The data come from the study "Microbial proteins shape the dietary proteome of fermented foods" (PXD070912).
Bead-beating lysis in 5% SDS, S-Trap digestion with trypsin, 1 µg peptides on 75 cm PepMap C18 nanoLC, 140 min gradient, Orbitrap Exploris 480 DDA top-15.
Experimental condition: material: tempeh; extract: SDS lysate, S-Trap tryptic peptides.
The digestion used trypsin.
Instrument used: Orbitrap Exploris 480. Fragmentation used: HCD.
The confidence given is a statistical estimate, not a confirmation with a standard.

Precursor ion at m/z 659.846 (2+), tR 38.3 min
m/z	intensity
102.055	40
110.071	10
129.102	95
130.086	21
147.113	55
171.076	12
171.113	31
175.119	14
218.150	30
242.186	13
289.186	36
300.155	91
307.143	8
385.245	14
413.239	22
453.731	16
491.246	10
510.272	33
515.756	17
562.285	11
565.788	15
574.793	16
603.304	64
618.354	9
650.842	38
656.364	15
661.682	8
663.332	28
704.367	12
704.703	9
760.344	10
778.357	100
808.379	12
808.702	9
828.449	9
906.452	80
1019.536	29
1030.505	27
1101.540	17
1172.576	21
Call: LGELKDTASDAAK [99%]
Mods: none | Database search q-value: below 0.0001 | Observed mass: 1317.677 Da | Order not shown by the fragments: S9-D10
Labelled peaks:
- 102.055: Imm-E
- 129.102: y1-H2O+
- 130.086: y1-NH3+
- 147.113: y1+
- 171.113: b2+
- 218.150: y2+
- 242.186: internal-LK
- 289.186: y3+
- 300.155: b3+
- 385.245: a4+
- 413.239: b4+
- 453.731: y9++
- 491.246: y5+
- 510.272: y10++
- 515.756: b10++
- 562.285: y6+
- 565.788: y11-H2O++
- 574.793: y11++
- 603.304: y12++
- 650.842: precursor-H2O++
- 656.364: b6+
- 663.332: y7+
- 760.344: y8-H2O+
- 778.357: y8+
- 828.449: b8+
- 906.452: y9+
- 1019.536: y10+
- 1030.505: b10+
- 1101.540: b11+
- 1172.576: b12+